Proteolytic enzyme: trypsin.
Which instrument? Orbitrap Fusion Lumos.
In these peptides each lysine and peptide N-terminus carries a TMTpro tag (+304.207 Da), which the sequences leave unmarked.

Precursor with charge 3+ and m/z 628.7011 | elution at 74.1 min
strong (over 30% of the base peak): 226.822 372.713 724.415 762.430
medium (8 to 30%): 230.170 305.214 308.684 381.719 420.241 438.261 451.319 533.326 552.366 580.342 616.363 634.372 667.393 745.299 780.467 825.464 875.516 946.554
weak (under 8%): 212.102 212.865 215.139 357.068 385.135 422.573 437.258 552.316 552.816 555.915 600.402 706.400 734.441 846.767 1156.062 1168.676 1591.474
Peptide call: N[+0.9840]LTQIALTGDTK (confidence 99%)
Modifications: deamidation on N1
Formula: C70[13C]14H144N16[15N]4O27
Calculated mass: 1883.0861 Da
Mass error: -2.4 ppm
Backbone bonds with an ion: 11 of 11
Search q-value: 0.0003
From protein: Putative flp pilus assembly protein CpaB (CpaB, Q6MRH1)
Protein positions: 193-204
Species: Bdellovibrio bacteriovorus
Measured neutral mass: 1883.081 Da
Assignments: 215.139 internal LT, 305.214 whole tag, 420.241 b1, 451.319 y1, 533.326 b2, 552.366 y2, 616.363 b3-18, 634.372 b3, 667.393 y3, 706.400 y4-18, 724.415 y4, 734.441 a4, 762.430 b4, 825.464 y5, 875.516 b5, 946.554 b6